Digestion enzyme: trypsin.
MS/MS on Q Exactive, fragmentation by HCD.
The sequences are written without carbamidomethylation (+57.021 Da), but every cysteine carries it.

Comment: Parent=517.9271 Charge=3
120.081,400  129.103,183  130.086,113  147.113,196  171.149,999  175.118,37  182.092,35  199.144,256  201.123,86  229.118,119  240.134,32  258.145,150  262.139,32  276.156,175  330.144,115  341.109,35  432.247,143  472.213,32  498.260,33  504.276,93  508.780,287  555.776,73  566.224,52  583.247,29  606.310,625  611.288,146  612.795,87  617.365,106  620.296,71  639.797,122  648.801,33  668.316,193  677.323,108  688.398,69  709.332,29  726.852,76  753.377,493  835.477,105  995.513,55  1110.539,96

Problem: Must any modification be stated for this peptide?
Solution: Yes. Mods: a diglycine remnant of ubiquitin on K6.

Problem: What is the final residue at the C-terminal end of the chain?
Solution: Lysine, K.

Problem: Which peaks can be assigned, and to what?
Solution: 147.113 is y1, 276.156 is y2, 432.247 is y4, 606.310 is y6, 753.377 is y7, 995.513 is y8, 498.260 is y8^2+, 1110.539 is y9, 555.776 is y9^2+, 612.795 is y10^2+, 677.323 is y11^2+, 726.852 is y12^2+, 199.144 is b2, 129.103 is y1-18, 130.086 is y1-17, 258.145 is y2-18, 668.316 is y11-18^2+, 171.149 is a2, 201.123 is VE-28 internal, 229.118 is VE internal, 472.213 is NDK(+114.04) internal, 120.081 is Imm-F

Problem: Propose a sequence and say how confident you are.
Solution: VVENDK(+114.04)FSSGVEK
Est. probability: 0.99

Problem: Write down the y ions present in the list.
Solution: y1, y2, y4, y6, y7, y8, y9, y10, y11 and y12.

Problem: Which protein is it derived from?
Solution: Antizyme inhibitor 1 (Azin1, O35484), residues 292 to 304.

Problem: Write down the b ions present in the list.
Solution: b2.

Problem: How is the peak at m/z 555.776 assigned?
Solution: You are looking at y9^2+ at m/z 555.776, which corresponds to the last 9 residues (DKFSSGVEK), charge 2+.